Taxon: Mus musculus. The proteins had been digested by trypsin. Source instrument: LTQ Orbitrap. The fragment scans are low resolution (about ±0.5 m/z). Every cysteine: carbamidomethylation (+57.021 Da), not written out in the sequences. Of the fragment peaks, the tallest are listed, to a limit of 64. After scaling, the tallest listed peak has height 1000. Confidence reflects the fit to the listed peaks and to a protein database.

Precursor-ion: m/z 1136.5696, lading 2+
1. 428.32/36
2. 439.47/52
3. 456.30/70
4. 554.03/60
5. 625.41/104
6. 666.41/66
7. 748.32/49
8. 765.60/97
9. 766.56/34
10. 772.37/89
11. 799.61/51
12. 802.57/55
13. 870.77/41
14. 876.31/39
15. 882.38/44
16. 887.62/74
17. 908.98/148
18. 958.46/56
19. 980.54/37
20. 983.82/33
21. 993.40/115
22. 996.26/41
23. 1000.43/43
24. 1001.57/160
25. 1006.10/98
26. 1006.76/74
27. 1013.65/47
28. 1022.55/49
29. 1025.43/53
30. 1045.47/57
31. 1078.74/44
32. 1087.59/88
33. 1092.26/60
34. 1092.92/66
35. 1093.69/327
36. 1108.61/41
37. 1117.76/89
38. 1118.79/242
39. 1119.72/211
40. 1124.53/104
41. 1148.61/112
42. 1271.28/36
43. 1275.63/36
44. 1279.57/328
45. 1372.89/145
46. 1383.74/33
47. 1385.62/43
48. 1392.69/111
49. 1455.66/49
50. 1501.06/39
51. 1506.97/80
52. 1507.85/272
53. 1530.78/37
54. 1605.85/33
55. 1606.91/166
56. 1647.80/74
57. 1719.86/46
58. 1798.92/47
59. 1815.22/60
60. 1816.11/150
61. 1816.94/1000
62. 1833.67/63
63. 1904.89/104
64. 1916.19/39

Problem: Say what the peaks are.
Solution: [(428.32, "a4"), (456.30, "b4"), (625.41, "y6"), (666.41, "b6"), (748.32, "b7-NH3"), (765.60, "b7"), (766.56, "b7 isotope"), (772.37, "y7"), (887.62, "y8"), (908.98, "y16++"), (958.46, "y17++"), (993.40, "b9"), (1001.57, "y9"), (1022.55, "y18++"), (1124.53, "b10"), (1148.61, "y10"), (1279.57, "y11"), (1385.62, "b12"), (1392.69, "y12"), (1507.85, "y13"), (1606.91, "y14"), (1647.80, "b14"), (1719.86, "y15"), (1798.92, "y16-H2O"), (1816.11, "b16-H2O"), (1816.94, "y16"), (1904.89, "b17"), (1916.19, "y17")]

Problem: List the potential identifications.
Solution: VEQVPIVDIMFNDFGEASQK[+6.0201] (0.99)

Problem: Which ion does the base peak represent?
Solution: The identity of the m/z 1816.94 peak is y16: the last 16 residues (PIVDIMFNDFGEASQK), charge 1+.

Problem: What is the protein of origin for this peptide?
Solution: Collagen alpha-1(V) chain (Col5a1, O88207), residues 1807 to 1826.

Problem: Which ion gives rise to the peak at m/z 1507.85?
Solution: The peak at m/z 1507.85 is the ion y13, which here means the last 13 residues (DIMFNDFGEASQK), charge 1+.